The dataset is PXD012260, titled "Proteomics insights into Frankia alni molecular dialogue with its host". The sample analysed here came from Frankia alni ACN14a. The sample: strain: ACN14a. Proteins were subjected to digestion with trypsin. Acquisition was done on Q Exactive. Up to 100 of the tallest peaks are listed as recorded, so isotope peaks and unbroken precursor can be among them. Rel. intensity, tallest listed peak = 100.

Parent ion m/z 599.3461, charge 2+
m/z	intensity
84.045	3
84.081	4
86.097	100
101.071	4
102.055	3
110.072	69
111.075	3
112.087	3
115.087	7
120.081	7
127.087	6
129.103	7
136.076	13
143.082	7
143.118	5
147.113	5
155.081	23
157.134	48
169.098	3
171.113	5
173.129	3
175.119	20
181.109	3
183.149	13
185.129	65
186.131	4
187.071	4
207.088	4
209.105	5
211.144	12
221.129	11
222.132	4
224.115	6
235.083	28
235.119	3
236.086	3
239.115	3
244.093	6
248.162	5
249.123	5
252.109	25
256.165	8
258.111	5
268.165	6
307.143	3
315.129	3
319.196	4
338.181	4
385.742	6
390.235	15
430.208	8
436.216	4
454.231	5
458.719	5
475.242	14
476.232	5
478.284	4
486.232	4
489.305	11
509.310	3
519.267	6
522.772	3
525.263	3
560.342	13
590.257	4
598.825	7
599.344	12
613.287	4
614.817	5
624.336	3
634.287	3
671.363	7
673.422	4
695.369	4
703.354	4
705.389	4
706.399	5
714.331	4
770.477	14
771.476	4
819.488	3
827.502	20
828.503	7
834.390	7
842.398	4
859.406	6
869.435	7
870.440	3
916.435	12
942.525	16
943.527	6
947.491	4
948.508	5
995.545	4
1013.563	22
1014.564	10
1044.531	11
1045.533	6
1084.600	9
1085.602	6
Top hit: IAAN[Deamidated]GPLAVAATK
Confidence: very high
Modified residues: deamidation on N4
Chemical formula: C53H92N14O17
Intensity explained: 56%
Backbone bonds with an ion: 12 of 12
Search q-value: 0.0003
Fragment ions: 84.081 -> K-NH3 immonium, 86.097 -> L/I immonium, 115.087 -> internal AA-CO, 127.087 -> internal GP-CO, 129.103 -> y1-H2O, 143.082 -> internal AA, 143.118 -> internal AV-CO, 147.113 -> y1, 155.081 -> internal GP, 157.134 -> a2, 171.113 -> internal AV, 183.149 -> internal PL-CO, 185.129 -> b2, 186.131 -> b2 isotope, 187.071 -> internal AN[Deamidated], 211.144 -> internal PL, 244.093 -> internal AN[Deamidated]G, 248.162 -> y2, 256.165 -> b3, 258.111 -> internal AAN[Deamidated], 268.165 -> internal GPL, 315.129 -> internal AAN[Deamidated]G, 319.196 -> y3, 385.742 -> y8 2+, 390.235 -> y4, 489.305 -> y5, 525.263 -> b6, 560.342 -> y6, 599.344 -> precursor 2+, 673.422 -> y7, 770.477 -> y8, 771.476 -> y8 isotope, 827.502 -> y9, 828.503 -> y9 isotope, 942.525 -> y10, 943.527 -> y10 isotope, 995.545 -> y11-H2O, 1013.563 -> y11, 1014.564 -> y11 isotope, 1084.600 -> y12, 1085.602 -> y12 isotope